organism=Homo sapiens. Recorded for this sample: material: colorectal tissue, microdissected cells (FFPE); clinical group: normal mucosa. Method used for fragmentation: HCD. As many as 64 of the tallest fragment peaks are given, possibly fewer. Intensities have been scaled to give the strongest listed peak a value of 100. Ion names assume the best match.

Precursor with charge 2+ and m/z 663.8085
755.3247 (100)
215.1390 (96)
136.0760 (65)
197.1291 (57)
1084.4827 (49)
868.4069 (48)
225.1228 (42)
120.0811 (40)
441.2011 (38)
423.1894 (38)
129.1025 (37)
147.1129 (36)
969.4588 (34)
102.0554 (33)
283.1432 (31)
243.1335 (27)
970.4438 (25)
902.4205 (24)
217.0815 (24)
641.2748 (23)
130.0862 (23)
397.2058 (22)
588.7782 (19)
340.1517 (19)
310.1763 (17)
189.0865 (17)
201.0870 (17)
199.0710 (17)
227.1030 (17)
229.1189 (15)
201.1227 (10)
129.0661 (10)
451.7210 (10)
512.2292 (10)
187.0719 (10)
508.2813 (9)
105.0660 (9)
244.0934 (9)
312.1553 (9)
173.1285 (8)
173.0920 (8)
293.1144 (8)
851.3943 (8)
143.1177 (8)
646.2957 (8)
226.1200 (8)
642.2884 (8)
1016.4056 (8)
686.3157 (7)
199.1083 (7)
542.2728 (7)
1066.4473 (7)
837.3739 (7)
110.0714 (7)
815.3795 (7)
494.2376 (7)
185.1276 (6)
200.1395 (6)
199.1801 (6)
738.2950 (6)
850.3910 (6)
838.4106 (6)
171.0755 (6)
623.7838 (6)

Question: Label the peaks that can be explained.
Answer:
147.11 y1
310.18 y2
397.21 y3
512.23 y4
641.27 y5
755.32 y6
868.41 y7
969.46 y8
1084.48 y9
243.13 b2
815.38 b7
129.10 y1-H2O
130.09 y1-NH3
738.30 y6-NH3
850.39 y7-H2O
225.12 b2-H2O
340.15 b3-H2O
441.20 b4-H2O
102.06 a1
215.14 a2
189.09 internal DT-CO
199.07 internal DT-H2O
201.12 internal LD-CO
217.08 internal DT
229.12 internal LD
244.09 internal NE
136.08 Imm-Y

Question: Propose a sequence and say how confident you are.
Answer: ELDTLNEDSYK (very high, 99%)

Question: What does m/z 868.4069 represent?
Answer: That's y7 at m/z 868.4069, in other words the last 7 residues (LNEDSYK), charge 1+.

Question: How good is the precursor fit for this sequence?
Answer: The calculated m/z is 663.8066, so the error is +2.8 ppm.

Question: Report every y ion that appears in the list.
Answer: y1, y2, y3, y4, y5, y6, y7, y8 and y9.